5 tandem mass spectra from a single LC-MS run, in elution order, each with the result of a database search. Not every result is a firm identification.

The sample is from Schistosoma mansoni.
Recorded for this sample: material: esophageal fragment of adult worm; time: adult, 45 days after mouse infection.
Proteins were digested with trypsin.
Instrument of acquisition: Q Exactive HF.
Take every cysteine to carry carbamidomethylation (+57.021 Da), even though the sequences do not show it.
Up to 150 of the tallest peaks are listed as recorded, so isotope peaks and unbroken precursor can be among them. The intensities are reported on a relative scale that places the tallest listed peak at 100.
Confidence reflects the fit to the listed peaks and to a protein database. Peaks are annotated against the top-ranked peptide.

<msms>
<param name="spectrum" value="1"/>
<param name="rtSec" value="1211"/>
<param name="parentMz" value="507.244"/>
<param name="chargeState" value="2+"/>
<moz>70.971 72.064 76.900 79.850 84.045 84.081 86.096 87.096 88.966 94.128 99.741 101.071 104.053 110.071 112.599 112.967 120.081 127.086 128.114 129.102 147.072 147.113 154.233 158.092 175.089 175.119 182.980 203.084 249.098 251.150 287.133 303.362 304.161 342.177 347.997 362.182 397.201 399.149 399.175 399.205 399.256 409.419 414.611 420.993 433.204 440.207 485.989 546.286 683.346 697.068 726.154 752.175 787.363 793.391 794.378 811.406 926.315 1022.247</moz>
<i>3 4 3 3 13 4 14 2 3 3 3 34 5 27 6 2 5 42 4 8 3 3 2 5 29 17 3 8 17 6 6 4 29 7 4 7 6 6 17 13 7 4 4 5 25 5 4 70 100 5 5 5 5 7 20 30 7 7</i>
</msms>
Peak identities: 84.045 [imm. E-18] | 86.096 [imm. L/I] | 101.071 [imm. Q] | 104.053 [imm. M] | 110.071 [imm. H] | 158.092 [y1-17] | 175.089 [a2] | 175.119 [y1] | 203.084 [b2] | 251.150 [int. HL] | 287.133 [y2-17] | 304.161 [y2] | 342.177 [y5^2+] | 397.201 [y6-18^2+] | 433.204 [y3] | 546.286 [y4] | 683.346 [y5] | 793.391 [y6-18] | 794.378 [y6-17] | 811.406 [y6]
Best match: AMQHLEER
Certainty: 99%
Intensity explained: 66% | Measured neutral mass: 1012.473 Da | Stretches of unproven order: A1-M2

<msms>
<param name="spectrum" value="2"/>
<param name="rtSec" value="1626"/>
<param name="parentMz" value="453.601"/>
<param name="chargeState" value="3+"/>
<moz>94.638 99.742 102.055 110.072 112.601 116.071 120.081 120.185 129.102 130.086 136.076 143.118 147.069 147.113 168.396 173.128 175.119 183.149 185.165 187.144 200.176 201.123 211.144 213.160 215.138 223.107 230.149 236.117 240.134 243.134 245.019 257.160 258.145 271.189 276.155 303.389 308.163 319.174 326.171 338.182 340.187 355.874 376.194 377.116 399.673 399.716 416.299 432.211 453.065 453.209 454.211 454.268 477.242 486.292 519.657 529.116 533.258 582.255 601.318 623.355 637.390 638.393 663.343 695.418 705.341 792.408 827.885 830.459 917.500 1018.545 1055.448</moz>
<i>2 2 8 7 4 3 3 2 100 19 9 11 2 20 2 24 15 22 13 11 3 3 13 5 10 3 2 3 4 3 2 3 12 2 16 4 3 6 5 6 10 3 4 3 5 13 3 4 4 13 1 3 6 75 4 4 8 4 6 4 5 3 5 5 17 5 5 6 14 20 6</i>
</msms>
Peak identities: 102.055 [imm. E] | 129.102 [y1-18] | 130.086 [y1-17] | 147.113 [y1] | 200.176 [a2] | 211.144 [b2-17] | 258.145 [y2-18] | 276.155 [y2] | 326.171 [int. DPL] | 340.187 [y9^3+] | 432.211 [int. STKD] | 454.268 [int. KDPL] | 486.292 [y4] | 601.318 [y5] | 830.459 [y7] | 917.500 [y8] | 1018.545 [y9]
Best match: KVLTSTKDPLEK
Certainty: 99%
Intensity explained: 51% | Measured neutral mass: 1357.781 Da | Stretches of unproven order: K1-L3, T6-K7, P9-L10

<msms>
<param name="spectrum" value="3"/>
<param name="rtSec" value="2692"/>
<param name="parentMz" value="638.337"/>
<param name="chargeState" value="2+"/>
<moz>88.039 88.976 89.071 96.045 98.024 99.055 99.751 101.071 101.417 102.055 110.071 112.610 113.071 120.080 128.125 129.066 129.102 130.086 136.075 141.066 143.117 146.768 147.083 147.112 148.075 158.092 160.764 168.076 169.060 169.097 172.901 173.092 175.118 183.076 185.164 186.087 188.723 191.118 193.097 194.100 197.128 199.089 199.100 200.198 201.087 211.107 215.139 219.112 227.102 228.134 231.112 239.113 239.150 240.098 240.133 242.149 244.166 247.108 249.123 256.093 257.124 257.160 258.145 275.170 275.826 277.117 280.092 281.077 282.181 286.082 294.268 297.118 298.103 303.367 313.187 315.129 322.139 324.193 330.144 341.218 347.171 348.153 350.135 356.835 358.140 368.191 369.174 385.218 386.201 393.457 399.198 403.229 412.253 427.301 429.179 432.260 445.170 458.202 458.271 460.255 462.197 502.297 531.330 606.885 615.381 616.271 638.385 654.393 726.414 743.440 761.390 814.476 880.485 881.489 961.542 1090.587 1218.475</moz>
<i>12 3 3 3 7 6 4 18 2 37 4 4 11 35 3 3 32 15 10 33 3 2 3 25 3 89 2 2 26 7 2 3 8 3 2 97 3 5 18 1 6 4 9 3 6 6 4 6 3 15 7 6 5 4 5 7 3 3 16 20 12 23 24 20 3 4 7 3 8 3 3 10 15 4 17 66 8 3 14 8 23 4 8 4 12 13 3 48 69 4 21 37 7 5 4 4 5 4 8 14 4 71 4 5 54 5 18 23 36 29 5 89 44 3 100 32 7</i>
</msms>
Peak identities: 101.071 [imm. Q] | 102.055 [imm. E] | 120.080 [imm. F] | 129.102 [y1-18] | 130.086 [y1-17] | 147.112 [y1] | 158.092 [a2] | 168.076 [b2-18] | 169.060 [b2-17] | 173.092 [int. AE-28] | 183.076 [int. AE-18] | 186.087 [b2] | 191.118 [int. FA-28] | 201.087 [int. AE] | 219.112 [int. FA] | 228.134 [int. VQ] | 242.149 [int. QL] | 249.123 [int. EF-28] | 257.124 [int. QQ] | 257.160 [y2-18] | 258.145 [y2-17] | 275.170 [y2] | 277.117 [int. EF] | 297.118 [b3-18] | 298.103 [b3-17] | 313.187 [int. AQL] | 315.129 [b3] | 330.144 [int. AEF-18] | 341.218 [int. QLV] | 347.171 [int. FAQ] | 348.153 [int. AEF] | 385.218 [y3-18] | 386.201 [y3-17] | 403.229 [y3] | 412.253 [int. AQLV] | 445.170 [b4-17] | 460.255 [int. FAQL] | 462.197 [b4] | 502.297 [y4] | 615.381 [y5] | 726.414 [y6-17] | 743.440 [y6] | 814.476 [y7] | 961.542 [y8] | 1090.587 [y9]
Best match: NAEFAQLVQQK
Certainty: 99%
Intensity explained: 72% | Measured neutral mass: 1274.659 Da | Stretches of unproven order: N1-A2

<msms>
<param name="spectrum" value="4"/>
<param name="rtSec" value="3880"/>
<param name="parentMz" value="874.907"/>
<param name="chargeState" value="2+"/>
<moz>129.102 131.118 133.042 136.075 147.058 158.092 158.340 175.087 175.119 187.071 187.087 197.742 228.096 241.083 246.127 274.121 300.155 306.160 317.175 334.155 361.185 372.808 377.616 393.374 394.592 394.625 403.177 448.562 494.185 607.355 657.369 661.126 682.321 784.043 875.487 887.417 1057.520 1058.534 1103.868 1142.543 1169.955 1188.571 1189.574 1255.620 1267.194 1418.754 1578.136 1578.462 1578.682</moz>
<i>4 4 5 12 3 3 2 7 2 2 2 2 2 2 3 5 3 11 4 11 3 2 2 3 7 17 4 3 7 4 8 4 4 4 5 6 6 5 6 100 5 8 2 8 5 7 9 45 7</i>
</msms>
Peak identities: 133.042 [imm. C(cam)] | 158.092 [y1-17] | 175.119 [y1] | 187.071 [int. AD] | 246.127 [int. CL-28] | 274.121 [int. CL] | 300.155 [int. DAI] | 306.160 [a2] | 334.155 [b2] | 494.185 [b3] | 657.369 [y6] | 887.417 [y8] | 1142.543 [y11] | 1255.620 [y12]
Best match: FWCLPSADDAINPSR
Certainty: 90%
Intensity explained: 45% | Measured neutral mass: 1747.799 Da | Stretches of unproven order: F1-W2, P5-A7, A10-S14

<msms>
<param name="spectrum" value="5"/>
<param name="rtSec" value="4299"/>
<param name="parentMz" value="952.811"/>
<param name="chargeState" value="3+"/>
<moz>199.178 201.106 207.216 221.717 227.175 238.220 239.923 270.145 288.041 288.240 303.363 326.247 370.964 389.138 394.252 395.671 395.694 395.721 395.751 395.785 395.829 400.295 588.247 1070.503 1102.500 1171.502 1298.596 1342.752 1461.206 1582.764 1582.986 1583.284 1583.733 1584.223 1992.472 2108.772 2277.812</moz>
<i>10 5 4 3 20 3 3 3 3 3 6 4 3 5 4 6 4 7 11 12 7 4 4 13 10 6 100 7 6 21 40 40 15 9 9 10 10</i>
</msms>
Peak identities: 199.178 [a2] | 227.175 [b2] | 326.247 [b3] | 1070.503 [y9] | 1298.596 [y11]
Best match: IIVPSLSTPDTGYTIPMTETSVQYDK
Certainty: 60%
Other contenders: anything else [40%]
Measured neutral mass: 2855.411 Da